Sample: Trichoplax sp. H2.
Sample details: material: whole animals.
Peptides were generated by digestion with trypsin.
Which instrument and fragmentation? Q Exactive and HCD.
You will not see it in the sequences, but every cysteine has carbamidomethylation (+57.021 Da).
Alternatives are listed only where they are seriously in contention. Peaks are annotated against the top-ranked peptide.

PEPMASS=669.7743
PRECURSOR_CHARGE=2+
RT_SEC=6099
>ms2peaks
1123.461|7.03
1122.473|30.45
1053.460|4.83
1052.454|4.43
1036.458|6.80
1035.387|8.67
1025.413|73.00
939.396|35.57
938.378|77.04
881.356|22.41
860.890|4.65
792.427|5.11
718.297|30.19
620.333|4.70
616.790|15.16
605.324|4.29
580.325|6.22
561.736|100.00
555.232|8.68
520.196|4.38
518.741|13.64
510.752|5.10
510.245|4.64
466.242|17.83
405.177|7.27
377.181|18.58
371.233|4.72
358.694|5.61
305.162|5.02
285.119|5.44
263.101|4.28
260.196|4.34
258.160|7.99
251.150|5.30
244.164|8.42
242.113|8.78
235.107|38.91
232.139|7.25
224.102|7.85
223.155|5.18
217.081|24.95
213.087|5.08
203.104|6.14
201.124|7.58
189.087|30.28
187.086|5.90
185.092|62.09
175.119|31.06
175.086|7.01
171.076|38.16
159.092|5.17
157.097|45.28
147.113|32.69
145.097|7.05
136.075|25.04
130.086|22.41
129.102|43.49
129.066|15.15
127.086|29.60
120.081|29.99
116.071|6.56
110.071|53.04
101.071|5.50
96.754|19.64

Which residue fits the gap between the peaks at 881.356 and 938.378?
Observed difference: 57.022. Matching residue: glycine (G). Residue mass: 57.021.

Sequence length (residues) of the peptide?
A total of 11 residues.

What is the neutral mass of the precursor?
1337.534 Da, i.e. (m/z − 1.00728) × 2.

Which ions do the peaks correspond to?
136.075 → imm. Y
175.119 → y1+
189.087 → a2+
217.081 → b2+
224.102 → internal PSG-H2O
242.113 → internal PSG
405.177 → internal PSGY
555.232 → y4+
561.736 → y9++
718.297 → y5+
881.356 → y6+
938.378 → y7+
1025.413 → y8+
1122.473 → y9+

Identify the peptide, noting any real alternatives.
- TDPSGYYCGYR - 0.99